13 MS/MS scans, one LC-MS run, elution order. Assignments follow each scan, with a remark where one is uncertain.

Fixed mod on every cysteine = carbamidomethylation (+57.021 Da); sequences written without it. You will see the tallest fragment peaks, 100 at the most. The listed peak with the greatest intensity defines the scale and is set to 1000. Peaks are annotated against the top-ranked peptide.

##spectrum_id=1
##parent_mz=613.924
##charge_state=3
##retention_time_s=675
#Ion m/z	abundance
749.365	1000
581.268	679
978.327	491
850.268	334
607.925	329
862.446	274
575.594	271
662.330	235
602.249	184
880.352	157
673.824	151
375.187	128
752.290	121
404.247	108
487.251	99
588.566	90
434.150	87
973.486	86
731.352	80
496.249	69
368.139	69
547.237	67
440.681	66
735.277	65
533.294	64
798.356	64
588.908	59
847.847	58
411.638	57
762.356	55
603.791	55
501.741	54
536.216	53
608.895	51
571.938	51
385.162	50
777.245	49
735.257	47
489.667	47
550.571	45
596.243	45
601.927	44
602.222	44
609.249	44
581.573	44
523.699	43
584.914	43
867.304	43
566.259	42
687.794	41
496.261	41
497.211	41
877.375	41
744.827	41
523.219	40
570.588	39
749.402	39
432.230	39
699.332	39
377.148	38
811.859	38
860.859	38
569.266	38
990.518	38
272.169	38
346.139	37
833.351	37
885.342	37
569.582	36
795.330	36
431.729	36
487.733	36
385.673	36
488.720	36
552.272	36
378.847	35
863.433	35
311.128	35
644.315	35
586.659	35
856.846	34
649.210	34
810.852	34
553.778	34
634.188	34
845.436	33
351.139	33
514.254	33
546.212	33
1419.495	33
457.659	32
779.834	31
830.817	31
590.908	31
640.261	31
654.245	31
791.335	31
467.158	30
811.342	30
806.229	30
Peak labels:
- y6^2+, 375.187
- y3, 404.247
- y7^2+, 431.729
- y7^2+ isotope, 432.230
- b9-H3PO4^2+, 440.681
- y8-NH3^2+, 487.251
- b9^2+, 489.667
- y4, 533.294
- b6-H3PO4, 536.216
- b10^2+, 546.212
- prec-H3PO4^3+, 581.268
- y15^3+, 584.914
- y10^2+, 603.791
- prec-H2O^3+, 607.925
- b6, 634.188
- y5-H2O, 644.315
- b12^2+, 654.245
- y5, 662.330
- y12-H3PO4^2+, 673.824
- y6-H2O, 731.352
- b7, 735.257
- y6, 749.365
- b8-H3PO4, 752.290
- y13^2+, 791.335
- b15-H3PO4^2+, 798.356
- y14-H2O^2+, 810.852
- y14-NH3^2+, 811.342
- y7-NH3, 845.436
- b8, 850.268
- y7, 862.446
- b9-H3PO4, 880.352
- y8-NH3, 973.486
- b9, 978.327
- y8, 990.518
- b13-NH3, 1419.495
Best hit: SNGHAS(+79.97)TDQLSEEKEK (highly likely, 95%)
Elemental formula: C70H115N22O34P
Calculated monoisotopic mass: 1838.7684 Da
Share of listed intensity explained: 62%
Order not fixed by the main ion series: N2-G3, H4-S6, K14-K16

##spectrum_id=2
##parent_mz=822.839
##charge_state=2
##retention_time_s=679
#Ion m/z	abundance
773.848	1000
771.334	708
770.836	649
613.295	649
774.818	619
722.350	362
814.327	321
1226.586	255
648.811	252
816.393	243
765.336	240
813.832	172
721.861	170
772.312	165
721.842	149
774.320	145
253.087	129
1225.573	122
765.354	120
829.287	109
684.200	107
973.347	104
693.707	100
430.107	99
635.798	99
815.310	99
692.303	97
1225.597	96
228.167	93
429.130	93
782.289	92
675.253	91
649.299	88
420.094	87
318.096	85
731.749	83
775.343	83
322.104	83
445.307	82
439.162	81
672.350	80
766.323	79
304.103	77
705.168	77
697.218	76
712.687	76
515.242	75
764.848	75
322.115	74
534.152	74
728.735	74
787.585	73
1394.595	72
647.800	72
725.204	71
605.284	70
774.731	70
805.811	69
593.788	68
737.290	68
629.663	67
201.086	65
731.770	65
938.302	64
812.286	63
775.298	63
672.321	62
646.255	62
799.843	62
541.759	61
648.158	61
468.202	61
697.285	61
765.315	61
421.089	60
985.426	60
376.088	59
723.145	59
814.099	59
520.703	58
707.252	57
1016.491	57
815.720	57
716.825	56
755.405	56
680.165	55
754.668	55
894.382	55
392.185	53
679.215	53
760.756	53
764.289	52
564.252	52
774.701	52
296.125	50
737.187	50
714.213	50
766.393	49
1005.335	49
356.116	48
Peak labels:
- b3-H3PO4, 322.115
- b3, 420.094
- y13^2+, 613.295
- y14-H3PO4^2+, 647.800
- y7, 672.350
- y15^2+, 765.336
- prec-H3PO4^2+, 773.848
- prec-H2O^2+, 813.832
- prec-NH3^2+, 814.327
- y9, 816.393
- b7, 829.287
- b9, 973.347
- y13, 1225.597
Best hit: DHS(+79.97)PPSQGSPGNSAAR (highly likely, 90%)
Elemental formula: C62H98N23O28P
Calculated monoisotopic mass: 1643.6689 Da
Share of listed intensity explained: 27%
Order not fixed by the main ion series: H2-S3, P4-Q7, G8-S9, P10-R16

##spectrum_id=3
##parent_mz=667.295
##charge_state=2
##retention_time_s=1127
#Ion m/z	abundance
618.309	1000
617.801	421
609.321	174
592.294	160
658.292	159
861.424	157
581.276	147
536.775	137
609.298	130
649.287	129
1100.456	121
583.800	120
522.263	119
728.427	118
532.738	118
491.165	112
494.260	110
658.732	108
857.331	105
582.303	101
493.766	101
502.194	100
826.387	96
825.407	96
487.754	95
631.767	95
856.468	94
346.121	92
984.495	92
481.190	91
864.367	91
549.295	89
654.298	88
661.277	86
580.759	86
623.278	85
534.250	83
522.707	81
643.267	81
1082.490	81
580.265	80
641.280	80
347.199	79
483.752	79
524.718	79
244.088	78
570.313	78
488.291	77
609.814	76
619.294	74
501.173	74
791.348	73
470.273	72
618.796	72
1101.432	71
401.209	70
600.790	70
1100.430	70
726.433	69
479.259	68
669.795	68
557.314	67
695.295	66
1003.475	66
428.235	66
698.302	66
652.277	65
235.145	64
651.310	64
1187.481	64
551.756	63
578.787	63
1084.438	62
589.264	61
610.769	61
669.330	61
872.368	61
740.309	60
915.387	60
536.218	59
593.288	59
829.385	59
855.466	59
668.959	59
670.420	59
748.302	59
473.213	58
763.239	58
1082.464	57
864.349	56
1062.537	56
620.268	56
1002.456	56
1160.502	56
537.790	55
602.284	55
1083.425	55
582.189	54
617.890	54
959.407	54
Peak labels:
- y10^2+, 580.265
- y5, 592.294
- prec-H3PO4^2+, 618.309
- prec-H2O^2+, 658.292
- b8, 857.331
- y8-H3PO4, 861.424
- y7, 872.368
- y8, 959.407
- b10-NH3, 1083.425
- b10-NH3 isotope, 1084.438
- b10, 1100.456
- b11, 1187.481
Best hit: SSSISS(+79.97)IDKDSK (more likely than not, 70%) or SSSIS(+79.97)SIDKDSK (less likely, 25%)
The doubt is over which residue is modified.

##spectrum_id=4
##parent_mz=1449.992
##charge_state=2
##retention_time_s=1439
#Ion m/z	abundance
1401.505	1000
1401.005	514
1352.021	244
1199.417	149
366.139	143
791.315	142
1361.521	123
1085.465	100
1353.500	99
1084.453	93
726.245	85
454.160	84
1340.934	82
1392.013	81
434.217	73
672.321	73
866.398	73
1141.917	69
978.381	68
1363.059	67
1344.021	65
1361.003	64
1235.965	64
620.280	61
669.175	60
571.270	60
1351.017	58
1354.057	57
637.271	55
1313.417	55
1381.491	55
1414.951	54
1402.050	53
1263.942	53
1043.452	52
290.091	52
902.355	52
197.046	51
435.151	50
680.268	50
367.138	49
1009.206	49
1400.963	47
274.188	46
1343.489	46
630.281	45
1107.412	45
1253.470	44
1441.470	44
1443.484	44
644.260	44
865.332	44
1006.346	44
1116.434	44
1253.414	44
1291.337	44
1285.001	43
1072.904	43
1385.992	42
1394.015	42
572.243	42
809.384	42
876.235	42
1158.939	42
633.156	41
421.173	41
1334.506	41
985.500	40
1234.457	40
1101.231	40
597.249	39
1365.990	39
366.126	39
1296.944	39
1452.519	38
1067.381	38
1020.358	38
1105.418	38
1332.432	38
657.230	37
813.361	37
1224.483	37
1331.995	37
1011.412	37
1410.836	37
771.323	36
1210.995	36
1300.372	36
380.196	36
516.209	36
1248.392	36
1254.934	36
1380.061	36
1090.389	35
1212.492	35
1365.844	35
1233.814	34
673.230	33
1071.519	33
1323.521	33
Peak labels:
- y2, 274.188
- y3, 434.217
- y4, 571.270
- y5, 672.321
- b8-H3PO4, 791.315
- y6, 809.384
- y7, 866.398
- y10, 1212.492
- b11, 1300.372
- b22^2+, 1313.417
- y11-H2O, 1323.521
- y22-NH3^2+, 1332.432
- y22^2+, 1340.934
- prec-H3PO4^2+, 1401.005
- prec-H3PO4^2+ isotope, 1401.505
- prec-NH3^2+, 1441.470
Best hit: AFGES(+79.97)STES(+79.97)DEEEEEGCGHTHCVR (less likely, 35%) or AFGESS(+79.97)TES(+79.97)DEEEEEGCGHTHCVR (less likely, 30%) or AFGESST(+79.97)ES(+79.97)DEEEEEGCGHTHCVR (less likely, 10%) or AFGES(+79.97)S(+79.97)TESDEEEEEGCGHTHCVR (less likely, 10%)
The doubt is over which residue is modified.

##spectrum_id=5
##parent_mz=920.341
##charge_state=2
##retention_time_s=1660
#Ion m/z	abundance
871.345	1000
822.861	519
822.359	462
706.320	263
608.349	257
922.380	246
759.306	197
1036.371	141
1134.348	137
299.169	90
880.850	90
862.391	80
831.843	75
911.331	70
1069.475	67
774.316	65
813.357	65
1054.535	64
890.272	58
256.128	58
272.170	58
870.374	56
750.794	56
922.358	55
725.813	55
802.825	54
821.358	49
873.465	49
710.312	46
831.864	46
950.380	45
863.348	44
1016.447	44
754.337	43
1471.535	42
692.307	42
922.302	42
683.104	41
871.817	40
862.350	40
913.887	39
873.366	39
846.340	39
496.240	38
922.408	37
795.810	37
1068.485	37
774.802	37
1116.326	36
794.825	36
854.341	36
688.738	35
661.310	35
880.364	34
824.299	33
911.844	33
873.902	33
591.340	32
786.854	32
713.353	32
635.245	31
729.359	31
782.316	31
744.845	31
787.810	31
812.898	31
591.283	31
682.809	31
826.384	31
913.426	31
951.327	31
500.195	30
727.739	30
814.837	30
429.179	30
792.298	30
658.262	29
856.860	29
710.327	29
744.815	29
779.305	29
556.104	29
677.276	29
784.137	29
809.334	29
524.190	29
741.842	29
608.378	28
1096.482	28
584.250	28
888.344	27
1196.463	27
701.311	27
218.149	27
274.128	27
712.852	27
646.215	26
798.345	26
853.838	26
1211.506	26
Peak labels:
- y2, 272.170
- y6-H3PO4, 608.349
- b5, 646.215
- b6-H3PO4, 677.276
- y6, 706.320
- y13-H3PO4^2+, 774.316
- b7-H3PO4, 792.298
- y14-H3PO4^2+, 802.825
- y7, 821.358
- prec-H3PO4^2+, 871.345
- b7, 890.272
- prec-H2O^2+, 911.331
- prec-NH3^2+, 911.844
- y8, 950.380
- b9-H3PO4, 1036.371
- y10-H3PO4, 1096.482
- b9-H2O, 1116.326
- b9, 1134.348
Best hit: HGS(+79.97)FHEDEDPIGS(+79.97)PR (almost certain, 99%)
Elemental formula: C71H104N22O32P2
Calculated monoisotopic mass: 1838.6662 Da
Share of listed intensity explained: 35%
Order not fixed by the main ion series: H1-H5, E6-D7, P10-S13, P14-R15

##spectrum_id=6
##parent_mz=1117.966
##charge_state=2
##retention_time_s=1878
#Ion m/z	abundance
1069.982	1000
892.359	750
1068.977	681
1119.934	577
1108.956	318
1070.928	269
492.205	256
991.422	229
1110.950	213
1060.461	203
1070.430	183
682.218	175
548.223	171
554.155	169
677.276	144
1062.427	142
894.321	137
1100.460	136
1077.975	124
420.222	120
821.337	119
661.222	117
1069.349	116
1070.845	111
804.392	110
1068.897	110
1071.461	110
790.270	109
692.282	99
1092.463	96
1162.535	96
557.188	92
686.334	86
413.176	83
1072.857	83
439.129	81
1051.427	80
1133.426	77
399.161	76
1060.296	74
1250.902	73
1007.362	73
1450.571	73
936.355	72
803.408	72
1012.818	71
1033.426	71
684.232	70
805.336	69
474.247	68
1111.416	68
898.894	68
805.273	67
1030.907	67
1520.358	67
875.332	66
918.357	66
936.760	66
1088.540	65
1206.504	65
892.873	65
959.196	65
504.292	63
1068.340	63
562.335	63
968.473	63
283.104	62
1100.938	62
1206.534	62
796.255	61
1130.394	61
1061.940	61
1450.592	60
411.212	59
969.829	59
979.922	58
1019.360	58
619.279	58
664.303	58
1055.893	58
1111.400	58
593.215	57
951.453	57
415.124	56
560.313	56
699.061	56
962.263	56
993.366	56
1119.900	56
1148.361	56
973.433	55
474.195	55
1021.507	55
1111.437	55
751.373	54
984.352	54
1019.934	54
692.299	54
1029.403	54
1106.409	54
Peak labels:
- b3, 439.129
- b4, 554.155
- y6, 560.313
- b6, 682.218
- b7, 796.255
- y8, 803.408
- y18^2+, 898.894
- b20^2+, 1030.907
- prec-H3PO4^2+, 1068.977
- prec-H2O^2+, 1108.956
Best hit: RDS(+79.97)DGANSVASYENEGASGIR (more likely than not, 75%) or RDSDGANSVASY(+79.97)ENEGASGIR (less likely, 10%)
The doubt is over which residue is modified.

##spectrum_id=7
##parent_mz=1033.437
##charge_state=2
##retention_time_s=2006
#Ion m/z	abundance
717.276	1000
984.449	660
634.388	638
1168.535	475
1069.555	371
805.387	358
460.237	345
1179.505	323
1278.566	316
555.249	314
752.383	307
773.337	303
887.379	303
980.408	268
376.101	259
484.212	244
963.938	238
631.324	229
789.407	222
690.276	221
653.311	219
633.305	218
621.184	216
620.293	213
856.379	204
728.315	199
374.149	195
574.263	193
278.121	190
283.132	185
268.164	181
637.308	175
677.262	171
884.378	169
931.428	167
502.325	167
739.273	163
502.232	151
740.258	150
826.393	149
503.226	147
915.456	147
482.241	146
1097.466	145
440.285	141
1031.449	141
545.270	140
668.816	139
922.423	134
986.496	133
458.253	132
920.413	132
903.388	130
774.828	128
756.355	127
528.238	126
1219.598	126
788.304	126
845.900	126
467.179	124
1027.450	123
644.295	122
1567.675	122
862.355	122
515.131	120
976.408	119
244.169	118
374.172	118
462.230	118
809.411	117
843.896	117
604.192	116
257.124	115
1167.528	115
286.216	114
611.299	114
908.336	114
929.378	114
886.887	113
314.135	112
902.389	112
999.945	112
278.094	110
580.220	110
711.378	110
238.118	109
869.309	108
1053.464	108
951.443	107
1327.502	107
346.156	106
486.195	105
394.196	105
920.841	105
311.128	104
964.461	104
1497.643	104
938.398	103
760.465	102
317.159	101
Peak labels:
- b3-H3PO4, 278.121
- b3, 376.101
- b5, 604.192
- y6, 631.324
- b6, 717.276
- b16-H3PO4^2+, 774.828
- b7, 788.304
- b8-H3PO4, 789.407
- y8, 805.387
- y17^2+, 845.900
- b8, 887.379
- y9-H2O, 902.389
- y9-NH3, 903.388
- y9, 920.413
- y18^2+, 929.378
- prec-H3PO4^2+, 984.449
- b10, 1031.449
- y12, 1179.505
- y13, 1278.566
Best hit: AHS(+79.97)PMIAVGSDDSSPNAMAK (almost certain, 99%)
Elemental formula: C81H133N24O33PS2
Calculated monoisotopic mass: 2064.8646 Da
Share of listed intensity explained: 27%
Order not fixed by the main ion series: A1-H2, P4-M5, G9-S10, P15-K20

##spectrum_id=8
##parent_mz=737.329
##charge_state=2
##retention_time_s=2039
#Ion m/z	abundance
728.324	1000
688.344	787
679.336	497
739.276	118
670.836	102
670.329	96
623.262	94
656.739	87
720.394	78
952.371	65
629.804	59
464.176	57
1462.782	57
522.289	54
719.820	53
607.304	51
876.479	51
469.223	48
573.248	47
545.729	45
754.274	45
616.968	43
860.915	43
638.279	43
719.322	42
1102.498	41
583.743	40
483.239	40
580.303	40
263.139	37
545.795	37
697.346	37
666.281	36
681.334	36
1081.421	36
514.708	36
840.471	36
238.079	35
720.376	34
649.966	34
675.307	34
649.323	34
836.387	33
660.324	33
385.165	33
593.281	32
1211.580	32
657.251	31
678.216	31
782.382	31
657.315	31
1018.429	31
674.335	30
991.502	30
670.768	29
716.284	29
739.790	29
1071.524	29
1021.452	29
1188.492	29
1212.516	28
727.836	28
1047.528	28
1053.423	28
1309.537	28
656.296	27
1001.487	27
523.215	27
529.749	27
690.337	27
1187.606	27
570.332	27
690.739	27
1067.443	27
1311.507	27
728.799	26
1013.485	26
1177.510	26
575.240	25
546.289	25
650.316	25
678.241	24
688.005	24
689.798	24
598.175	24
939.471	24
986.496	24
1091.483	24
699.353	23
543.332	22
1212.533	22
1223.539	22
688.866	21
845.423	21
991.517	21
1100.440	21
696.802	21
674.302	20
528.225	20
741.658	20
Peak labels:
- b4-H3PO4, 385.165
- y4, 522.289
- y9^2+, 545.795
- y10-H3PO4^2+, 580.303
- b5, 598.175
- b6-H3PO4, 656.296
- prec-H3PO4^2+, 688.344
- y6, 720.394
- prec-H2O^2+, 728.324
- b6, 754.274
- y7, 876.479
- b8, 952.371
- y8, 991.517
- b9-H2O, 1081.421
- b10, 1212.533
- b11-H2O, 1309.537
Best hit: ESS(+79.97)VDRPTFLDK (more likely than not, 80%) or ES(+79.97)SVDRPTFLDK (less likely, 15%)
The doubt is over which residue is modified.

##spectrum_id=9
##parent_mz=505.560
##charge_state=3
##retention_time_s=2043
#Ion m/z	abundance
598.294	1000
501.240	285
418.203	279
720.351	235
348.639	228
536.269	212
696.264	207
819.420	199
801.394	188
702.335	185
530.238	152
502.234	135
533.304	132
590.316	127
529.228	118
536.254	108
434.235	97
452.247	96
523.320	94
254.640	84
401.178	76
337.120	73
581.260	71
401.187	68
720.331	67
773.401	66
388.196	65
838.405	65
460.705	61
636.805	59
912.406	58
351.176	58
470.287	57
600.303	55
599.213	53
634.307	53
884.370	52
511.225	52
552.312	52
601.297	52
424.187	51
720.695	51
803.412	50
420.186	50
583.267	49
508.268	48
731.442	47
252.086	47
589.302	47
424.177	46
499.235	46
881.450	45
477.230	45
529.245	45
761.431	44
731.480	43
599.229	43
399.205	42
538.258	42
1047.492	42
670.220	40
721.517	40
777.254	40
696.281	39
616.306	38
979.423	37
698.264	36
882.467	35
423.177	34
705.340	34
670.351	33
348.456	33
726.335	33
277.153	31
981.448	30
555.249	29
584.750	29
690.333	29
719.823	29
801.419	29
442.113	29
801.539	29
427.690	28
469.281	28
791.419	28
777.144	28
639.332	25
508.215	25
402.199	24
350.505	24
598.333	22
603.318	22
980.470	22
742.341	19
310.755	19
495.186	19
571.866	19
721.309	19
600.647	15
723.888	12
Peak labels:
- y5^2+, 348.639
- y3-NH3, 401.178
- y3, 418.203
- b4, 423.177
- int(PGLPS), 452.247
- y4-H3PO4, 501.240
- a5, 508.268
- b5, 536.269
- y5-H3PO4, 598.294
- y4, 599.213
- y5, 696.264
- b7-H2O, 702.335
- b7, 720.351
- a8, 791.419
- b8-H2O, 801.419
- b8, 819.420
- y8-H3PO4, 881.450
- y8, 979.423
Best hit: MHPGLPSVPT(+79.97)QDR (almost certain, 99%)
Elemental formula: C61H100N19O22PS
Calculated monoisotopic mass: 1513.6749 Da
Share of listed intensity explained: 44%
Order not fixed by the main ion series: M1-G4, P6-S7, Q11-R13

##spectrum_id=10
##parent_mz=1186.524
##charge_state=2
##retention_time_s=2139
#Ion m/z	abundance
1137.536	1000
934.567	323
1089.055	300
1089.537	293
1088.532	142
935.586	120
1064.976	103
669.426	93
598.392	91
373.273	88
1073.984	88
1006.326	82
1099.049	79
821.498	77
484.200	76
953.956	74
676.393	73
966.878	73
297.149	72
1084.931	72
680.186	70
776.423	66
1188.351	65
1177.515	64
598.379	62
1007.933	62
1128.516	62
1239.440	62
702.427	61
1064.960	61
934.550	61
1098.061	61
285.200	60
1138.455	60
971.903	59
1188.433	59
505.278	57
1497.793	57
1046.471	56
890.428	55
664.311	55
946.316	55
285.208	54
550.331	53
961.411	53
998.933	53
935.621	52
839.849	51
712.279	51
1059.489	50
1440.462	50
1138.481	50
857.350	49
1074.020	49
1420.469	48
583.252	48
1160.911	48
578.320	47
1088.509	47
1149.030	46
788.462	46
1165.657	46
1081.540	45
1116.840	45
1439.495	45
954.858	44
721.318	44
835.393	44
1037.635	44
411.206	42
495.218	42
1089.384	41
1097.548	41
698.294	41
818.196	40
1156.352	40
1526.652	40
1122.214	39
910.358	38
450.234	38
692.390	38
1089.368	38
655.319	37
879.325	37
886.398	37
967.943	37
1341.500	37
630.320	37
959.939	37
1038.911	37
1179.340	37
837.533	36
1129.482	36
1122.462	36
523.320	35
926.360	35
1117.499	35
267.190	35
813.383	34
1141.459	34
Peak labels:
- b2-H2O, 267.190
- b2, 285.200
- y5, 598.392
- b5, 630.320
- y6, 669.426
- y8, 837.533
- b15-NH3^2+, 879.325
- b7, 926.360
- y9, 934.567
- b18-H3PO4^2+, 1007.933
- y19^2+, 1122.462
- prec-H3PO4^2+, 1137.536
- prec-H2O^2+, 1177.515
- b10-H3PO4, 1239.440
- b11-H2O, 1420.469
Best hit: KRESES(+79.97)ES(+79.97)DETPPAAPQLIK (about even, 55%) or KRES(+79.97)ESES(+79.97)DETPPAAPQLIK (less likely, 15%) or KRESESES(+79.97)DET(+79.97)PPAAPQLIK (less likely, 10%) or KRESES(+79.97)ESDET(+79.97)PPAAPQLIK (less likely, 5%)
The doubt is over which residue is modified.

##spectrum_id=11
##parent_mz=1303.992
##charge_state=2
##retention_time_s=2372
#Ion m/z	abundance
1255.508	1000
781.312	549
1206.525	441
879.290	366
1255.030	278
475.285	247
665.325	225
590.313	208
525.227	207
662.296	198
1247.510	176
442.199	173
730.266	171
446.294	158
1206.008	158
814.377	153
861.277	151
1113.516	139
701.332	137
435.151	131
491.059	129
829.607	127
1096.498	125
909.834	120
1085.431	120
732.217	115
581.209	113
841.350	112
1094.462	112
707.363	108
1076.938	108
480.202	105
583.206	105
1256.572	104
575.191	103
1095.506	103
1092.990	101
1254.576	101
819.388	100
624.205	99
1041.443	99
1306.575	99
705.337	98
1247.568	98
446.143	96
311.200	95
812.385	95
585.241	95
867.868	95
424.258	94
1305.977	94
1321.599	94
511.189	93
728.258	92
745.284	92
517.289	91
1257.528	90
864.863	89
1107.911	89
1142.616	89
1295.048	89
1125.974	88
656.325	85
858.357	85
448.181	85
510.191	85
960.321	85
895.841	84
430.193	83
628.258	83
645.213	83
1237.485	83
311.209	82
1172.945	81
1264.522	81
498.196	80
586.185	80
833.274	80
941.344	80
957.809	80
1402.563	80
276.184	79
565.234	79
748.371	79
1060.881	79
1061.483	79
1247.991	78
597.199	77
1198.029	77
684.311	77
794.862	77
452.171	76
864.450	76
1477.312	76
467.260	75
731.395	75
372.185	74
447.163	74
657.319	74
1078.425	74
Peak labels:
- b3-H3PO4, 311.209
- y4, 475.285
- b5-H3PO4, 565.234
- y5, 590.313
- b5-H2O, 645.213
- y6, 705.337
- b7-H3PO4, 781.312
- y7, 819.388
- b7-H2O, 861.277
- y14^2+, 864.863
- b7, 879.290
- b9-H3PO4, 1041.443
- y9, 1095.506
- prec-H3PO4^2+, 1255.030
Best hit: KLS(+79.97)SS(+79.97)SEPYEEDEFNDDQSIK (less likely, 35%) or KLS(+79.97)S(+79.97)SSEPYEEDEFNDDQSIK (less likely, 25%) or KLSS(+79.97)S(+79.97)SEPYEEDEFNDDQSIK (less likely, 15%) or KLS(+79.97)SSS(+79.97)EPYEEDEFNDDQSIK (less likely, 10%)
The doubt is over which residue is modified.

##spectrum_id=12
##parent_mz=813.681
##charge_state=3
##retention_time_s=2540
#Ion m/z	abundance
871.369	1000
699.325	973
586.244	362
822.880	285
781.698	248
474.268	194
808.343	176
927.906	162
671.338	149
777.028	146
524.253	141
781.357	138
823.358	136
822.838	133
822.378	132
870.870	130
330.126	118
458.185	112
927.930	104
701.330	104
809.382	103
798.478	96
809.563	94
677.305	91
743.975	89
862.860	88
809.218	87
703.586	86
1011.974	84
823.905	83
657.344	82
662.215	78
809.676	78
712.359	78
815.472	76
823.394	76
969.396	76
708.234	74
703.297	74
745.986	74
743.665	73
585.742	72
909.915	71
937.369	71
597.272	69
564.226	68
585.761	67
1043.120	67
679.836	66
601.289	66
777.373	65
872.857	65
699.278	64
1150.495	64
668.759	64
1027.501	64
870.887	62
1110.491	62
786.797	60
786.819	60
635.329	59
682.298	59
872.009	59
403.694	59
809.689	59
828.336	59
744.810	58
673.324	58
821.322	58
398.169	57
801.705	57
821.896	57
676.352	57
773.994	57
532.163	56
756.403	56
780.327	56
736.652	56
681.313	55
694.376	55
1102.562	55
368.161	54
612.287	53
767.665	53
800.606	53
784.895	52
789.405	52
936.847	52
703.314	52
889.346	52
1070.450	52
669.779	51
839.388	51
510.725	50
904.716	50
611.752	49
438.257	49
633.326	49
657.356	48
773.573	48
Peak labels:
- b3, 330.126
- b4, 458.185
- b5, 586.244
- y11^2+, 668.759
- b6-H2O, 681.313
- b6-NH3, 682.298
- b6, 699.325
- y15-H3PO4^2+, 821.896
- y15^2+, 870.887
Best hit: AEEQQLPPPLS(+79.97)PPS(+79.97)PSTPNHR (less likely, 20%) or AEEQQLPPPLSPPS(+79.97)PST(+79.97)PNHR (less likely, 20%) or AEEQQLPPPLS(+79.97)PPSPST(+79.97)PNHR (less likely, 15%) or AEEQQLPPPLSPPS(+79.97)PS(+79.97)TPNHR (less likely, 10%)
The doubt is over which residue is modified.

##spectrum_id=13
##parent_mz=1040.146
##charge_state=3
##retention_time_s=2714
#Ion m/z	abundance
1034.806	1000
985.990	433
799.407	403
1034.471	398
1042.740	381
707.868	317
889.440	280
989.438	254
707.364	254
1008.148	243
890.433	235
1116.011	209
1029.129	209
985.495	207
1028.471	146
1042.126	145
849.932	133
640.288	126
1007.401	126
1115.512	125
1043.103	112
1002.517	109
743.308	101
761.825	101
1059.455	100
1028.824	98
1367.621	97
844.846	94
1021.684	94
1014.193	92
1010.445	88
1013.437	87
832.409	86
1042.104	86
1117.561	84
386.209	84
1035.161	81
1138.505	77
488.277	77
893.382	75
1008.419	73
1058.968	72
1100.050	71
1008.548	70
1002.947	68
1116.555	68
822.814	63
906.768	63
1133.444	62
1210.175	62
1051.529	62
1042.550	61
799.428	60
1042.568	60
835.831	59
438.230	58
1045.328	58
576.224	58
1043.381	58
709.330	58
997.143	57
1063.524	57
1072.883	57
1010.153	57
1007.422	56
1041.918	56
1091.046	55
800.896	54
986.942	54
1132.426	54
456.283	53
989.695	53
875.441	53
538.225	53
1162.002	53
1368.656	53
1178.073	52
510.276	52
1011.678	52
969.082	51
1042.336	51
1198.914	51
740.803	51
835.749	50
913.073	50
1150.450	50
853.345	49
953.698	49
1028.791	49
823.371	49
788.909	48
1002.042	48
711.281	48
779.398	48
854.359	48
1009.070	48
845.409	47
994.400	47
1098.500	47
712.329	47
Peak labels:
- b3, 386.209
- y4, 488.277
- b6-NH3, 640.288
- y13^2+, 707.364
- y13^2+ isotope, 707.868
- b14-H3PO4^2+, 712.329
- y15^2+, 799.407
- y7, 832.409
- b16-NH3^2+, 844.846
- y16^2+, 849.932
- b16^2+, 853.345
- y8, 889.440
- b17-NH3^2+, 893.382
- y19^2+, 985.495
- y19^2+ isotope, 985.990
- y9, 1002.517
- prec-NH3^3+, 1034.471
- prec-NH3^3+ isotope, 1034.806
- b20^2+, 1058.968
- y21-NH3^2+, 1091.046
- b21^2+, 1115.512
- b21^2+ isotope, 1116.011
- y10, 1116.555
- y10 isotope, 1117.561
- b10-NH3, 1132.426
Best hit: QEKPSSPS(+79.97)PMPSSTPSPSLNLGNTEEAIR (more likely than not, 80%) or QEKPSS(+79.97)PSPMPSSTPSPSLNLGNTEEAIR (less likely, 5%)
The doubt is over which residue is modified.

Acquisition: The sample material stems from Homo sapiens. Proteins were digested with trypsin. Mass spectrometer: autoflex.